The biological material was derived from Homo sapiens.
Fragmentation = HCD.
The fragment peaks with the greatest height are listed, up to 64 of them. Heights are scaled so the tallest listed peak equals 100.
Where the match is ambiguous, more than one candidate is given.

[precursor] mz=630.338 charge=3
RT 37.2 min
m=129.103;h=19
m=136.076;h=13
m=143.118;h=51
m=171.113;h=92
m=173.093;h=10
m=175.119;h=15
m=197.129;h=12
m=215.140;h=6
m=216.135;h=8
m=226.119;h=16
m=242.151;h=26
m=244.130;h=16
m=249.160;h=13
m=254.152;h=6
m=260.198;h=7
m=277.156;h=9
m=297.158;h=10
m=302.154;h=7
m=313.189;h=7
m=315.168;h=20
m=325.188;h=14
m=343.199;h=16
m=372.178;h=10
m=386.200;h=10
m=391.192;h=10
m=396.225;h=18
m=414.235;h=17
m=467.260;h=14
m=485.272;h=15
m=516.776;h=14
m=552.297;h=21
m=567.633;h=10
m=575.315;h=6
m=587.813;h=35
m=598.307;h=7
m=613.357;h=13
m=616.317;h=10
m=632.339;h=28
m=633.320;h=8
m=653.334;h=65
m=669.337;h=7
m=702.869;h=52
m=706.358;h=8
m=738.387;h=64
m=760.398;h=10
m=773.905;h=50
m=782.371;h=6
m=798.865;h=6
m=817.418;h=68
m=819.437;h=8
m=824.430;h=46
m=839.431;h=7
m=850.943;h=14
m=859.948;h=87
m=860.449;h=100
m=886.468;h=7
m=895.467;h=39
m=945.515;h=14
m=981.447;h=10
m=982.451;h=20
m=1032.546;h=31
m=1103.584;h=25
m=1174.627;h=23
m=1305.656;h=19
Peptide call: VAATAAVMAASKGQGALSER (99%)
Elemental formula: C78H137N25O27S; Intensity explained: 82%; Bonds covered: 17 of 19; Protein's organism: Homo sapiens
Assignments: 860.449 (y18 2+ M+1), 171.113 (b2), 859.948 (y18 2+), 817.418 (y8), 653.334 (y13 2+), 738.387 (y15 2+), 702.869 (y14 2+), 143.118 (a2), 773.905 (y16 2+), 824.430 (y17 2+), 895.467 (y19 2+), 587.813 (y12 2+), 1032.546 (y10), 632.339 (y6), 242.151 (b3), 1103.584 (y11), 1174.627 (y12), 552.297 (y11 2+), 315.168 (internal AATA), 1305.656 (y13), 396.225 (b5-H2O), 414.235 (b5), 343.199 (b4), 244.130 (y4-NH3 2+), 485.272 (b6), 175.119 (y1), 945.515 (y9), 850.943 (y18-H2O 2+), 467.260 (b6-H2O), 325.188 (b4-H2O), 516.776 (y10 2+), 173.093 (internal AT), 760.398 (y7), 391.192 (y3), 216.135 (internal SK), 886.468 (y19-H2O 2+), 302.154 (internal AVM), 575.315 (y5)